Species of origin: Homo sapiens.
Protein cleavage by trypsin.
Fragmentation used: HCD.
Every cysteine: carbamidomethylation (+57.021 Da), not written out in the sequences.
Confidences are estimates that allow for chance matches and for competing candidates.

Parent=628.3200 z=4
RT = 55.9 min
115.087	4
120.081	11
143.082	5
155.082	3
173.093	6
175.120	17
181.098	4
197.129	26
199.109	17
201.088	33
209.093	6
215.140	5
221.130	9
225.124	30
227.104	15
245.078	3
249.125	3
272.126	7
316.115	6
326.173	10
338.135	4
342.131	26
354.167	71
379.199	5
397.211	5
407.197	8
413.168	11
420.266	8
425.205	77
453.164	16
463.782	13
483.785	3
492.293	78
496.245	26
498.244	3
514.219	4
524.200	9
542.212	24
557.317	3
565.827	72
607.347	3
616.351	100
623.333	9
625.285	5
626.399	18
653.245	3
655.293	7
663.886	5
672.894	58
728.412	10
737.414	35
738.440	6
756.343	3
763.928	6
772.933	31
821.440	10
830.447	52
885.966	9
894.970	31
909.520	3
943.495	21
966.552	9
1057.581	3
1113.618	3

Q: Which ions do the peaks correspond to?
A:
  175.12 y1+
  626.40 y5+
  420.27 y7++
  463.78 y8++
  492.29 y9++
  565.83 y10++
  616.35 y11++
  672.89 y12++
  737.41 y13++
  772.93 y14++
  830.45 y15++
  894.97 y16++
  943.50 y17++
  225.12 b2+
  354.17 b3+
  425.21 b4+
  496.25 b5+
  625.29 b6+
  966.55 y9-NH3+
  1113.62 y10-NH3+
  557.32 y10-NH3++
  607.35 y11-H2O++
  663.89 y12-H2O++
  728.41 y13-H2O++
  763.93 y14-H2O++
  821.44 y15-H2O++
  885.97 y16-H2O++
  407.20 b4-H2O+
  197.13 a2+
  326.17 a3+
  397.21 a4+
  115.09 internal-AA-CO
  143.08 internal-AA
  173.09 internal-EA-CO
  199.11 internal-EP-CO
  201.09 internal-EA
  209.09 internal-EP-H2O
  215.14 internal-LT
  221.13 internal-TF-CO
  227.10 internal-EP
  245.08 internal-ED
  249.13 internal-TF
  272.13 internal-EAA
  316.12 internal-EDA
  342.13 internal-PED
  413.17 internal-PEDA
  542.21 internal-PEDAE
  655.29 internal-PEDAEL
  120.08 imm(F)

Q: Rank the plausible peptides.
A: [Gln->pyro-Glu]-QLEAAEPEDAELTFGSGRPQLLR
Confidence in the match: 99%

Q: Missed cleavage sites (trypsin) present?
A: There are none.